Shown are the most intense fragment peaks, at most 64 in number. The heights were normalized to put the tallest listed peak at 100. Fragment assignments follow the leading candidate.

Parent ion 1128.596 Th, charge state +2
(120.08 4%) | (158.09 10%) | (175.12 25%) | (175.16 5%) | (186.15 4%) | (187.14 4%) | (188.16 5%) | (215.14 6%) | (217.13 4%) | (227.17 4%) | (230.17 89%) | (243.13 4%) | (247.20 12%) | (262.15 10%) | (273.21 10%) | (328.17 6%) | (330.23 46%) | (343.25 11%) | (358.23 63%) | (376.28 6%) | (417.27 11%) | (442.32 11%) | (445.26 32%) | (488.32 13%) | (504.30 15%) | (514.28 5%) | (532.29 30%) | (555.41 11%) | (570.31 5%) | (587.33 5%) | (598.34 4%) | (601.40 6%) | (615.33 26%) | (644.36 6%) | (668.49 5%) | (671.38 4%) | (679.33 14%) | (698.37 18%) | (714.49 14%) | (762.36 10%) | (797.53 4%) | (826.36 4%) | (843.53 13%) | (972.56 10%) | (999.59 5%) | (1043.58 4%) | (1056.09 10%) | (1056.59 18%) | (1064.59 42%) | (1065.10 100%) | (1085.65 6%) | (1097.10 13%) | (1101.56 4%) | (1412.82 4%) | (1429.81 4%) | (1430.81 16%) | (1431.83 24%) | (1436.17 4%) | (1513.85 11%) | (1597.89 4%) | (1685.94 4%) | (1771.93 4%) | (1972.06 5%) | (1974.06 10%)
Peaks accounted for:
mz,ion
175.12,y1
262.15,y2
488.32,y4
601.40,y5
714.49,y6
843.53,y7
972.56,y8
1085.65,y9
1430.81,y12
358.23,b1
445.26,b2
532.29,b3
679.33,b4
826.36,b5
158.09,y1-17
1412.82,y12-18
514.28,b3-18
615.33,b4-64
762.36,b5-64
330.23,a1
417.27,a2
504.30,a3
120.08,imm F
230.17,tag ion
Possible peptides:
#1 [+229.1629]-QSSM[+15.9949]M[+15.9949]PFTLEELILLSR (0.99)
Monoisotopic mass: 2255.1744 Da | Explained intensity: 53% | Backbone bonds with an ion: 13 of 16 | From protein: Ubiquitin-protein ligase E3C (Ube3c, Q80U95) | Protein positions: 531-547

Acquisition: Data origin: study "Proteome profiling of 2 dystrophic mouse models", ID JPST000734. Derived from Mus musculus. Sample conditions: strain: C57BL/6 background; material: tibialis anterior muscle; health: mixed: healthy and Duchenne muscular dystrophy models; multiplexed genotypes: wild type, mdx, mdx52 (3 mice each); fraction: IEF fraction 53. The peptides result from digestion with trypsin. The instrument was Q Exactive, and the fragmentation method was HCD.